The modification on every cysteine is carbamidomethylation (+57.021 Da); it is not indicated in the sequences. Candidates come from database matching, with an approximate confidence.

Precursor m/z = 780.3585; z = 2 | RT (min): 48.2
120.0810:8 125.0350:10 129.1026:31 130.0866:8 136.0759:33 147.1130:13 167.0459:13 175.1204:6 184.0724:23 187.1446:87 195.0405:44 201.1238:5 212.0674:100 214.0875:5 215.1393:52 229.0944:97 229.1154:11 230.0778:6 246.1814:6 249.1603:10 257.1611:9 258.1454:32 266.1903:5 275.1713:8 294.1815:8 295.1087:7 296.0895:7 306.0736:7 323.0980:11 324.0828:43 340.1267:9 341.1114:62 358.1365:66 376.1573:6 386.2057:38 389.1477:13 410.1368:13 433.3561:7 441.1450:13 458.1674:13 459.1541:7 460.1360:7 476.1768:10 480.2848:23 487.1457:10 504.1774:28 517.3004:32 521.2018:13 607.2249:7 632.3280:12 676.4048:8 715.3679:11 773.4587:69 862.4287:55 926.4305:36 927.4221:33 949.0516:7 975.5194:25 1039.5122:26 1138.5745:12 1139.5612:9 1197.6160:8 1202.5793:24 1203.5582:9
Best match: NNEYIFM[+15.9949]DLEQK, probability 0.99
Monoisotopic mass: 1558.6974 Da | Precursor mass error: +3.3 ppm | Matched intensity: 57% | Species: Homo sapiens
Peaks accounted for: imm(F) 120.0810; y1-H2O 129.1026; y1-NH3 130.0866; imm(Y) 136.0759; y1 147.1130; b2-NH3 212.0674; b2 229.0944; y2-H2O 257.1611; y2-NH3 258.1454; y2 275.1713; b3-H2O 340.1267; b3-NH3 341.1114; b3 358.1365; internal-M[+15.9949]DL 376.1573; y3-H2O 386.2057; internal-FM[+15.9949]D 410.1368; b4-NH3 504.1774; y4 517.3004; b4 521.2018; y5 632.3280; y6-CH4SO 715.3679; y7-CH4SO 862.4287; y7 926.4305; y8-CH4SO 975.5194; y8 1039.5122; y9-CH4SO 1138.5745; y9 1202.5793

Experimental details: The sample is from Homo sapiens. The proteins underwent trypsin digestion. Fragmentation method: HCD.